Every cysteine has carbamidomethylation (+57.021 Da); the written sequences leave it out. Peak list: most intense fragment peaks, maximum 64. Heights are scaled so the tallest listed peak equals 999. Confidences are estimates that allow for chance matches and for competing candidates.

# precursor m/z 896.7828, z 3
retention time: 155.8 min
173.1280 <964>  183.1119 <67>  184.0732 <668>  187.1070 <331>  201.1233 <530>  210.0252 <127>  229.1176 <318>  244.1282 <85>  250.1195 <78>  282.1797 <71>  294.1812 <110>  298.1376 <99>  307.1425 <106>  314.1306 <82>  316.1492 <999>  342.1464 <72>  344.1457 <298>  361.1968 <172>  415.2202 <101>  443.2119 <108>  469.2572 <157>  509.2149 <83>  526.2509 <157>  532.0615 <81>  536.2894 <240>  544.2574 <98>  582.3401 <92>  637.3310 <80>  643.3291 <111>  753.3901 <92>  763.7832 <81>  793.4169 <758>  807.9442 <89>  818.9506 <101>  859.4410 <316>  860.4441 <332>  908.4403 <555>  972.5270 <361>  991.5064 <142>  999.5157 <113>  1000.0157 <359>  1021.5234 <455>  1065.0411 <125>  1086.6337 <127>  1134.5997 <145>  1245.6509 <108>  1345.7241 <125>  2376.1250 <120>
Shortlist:
- SIDVEVMYDKVM[Oxidation]QLLDGSINQFK: 65%
- SIDVEVM[Oxidation]YDKVMQLLDGSINQFK: 35%
The doubt is over which residue is modified.
Species: Salmo salar; Measured neutral mass: 2687.327 Da
Annotation, taking the likeliest candidate:
ion	m/z
b3	316.1492
a2	173.1280
y7	793.4169
y8	908.4403
b2	201.1233
y9	1021.5234
internal-ID	229.1176
internal-DVE	344.1457
y4	536.2894
b5-H2O	526.2509
y10	1134.5997
b6	643.3291
y2	294.1812
internal-DVEV	443.2119
y11-NH3	1245.6509
b4	415.2202
y14 2+	818.9506
b3-H2O	298.1376
b5	544.2574
internal-DK	244.1282
b2-H2O	183.1119

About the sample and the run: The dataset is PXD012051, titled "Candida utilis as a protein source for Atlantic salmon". The biological source of the sample is Salmo salar. The sample: material: blood plasma. Proteolysis was carried out with trypsin. Analysis was carried out on Q Exactive.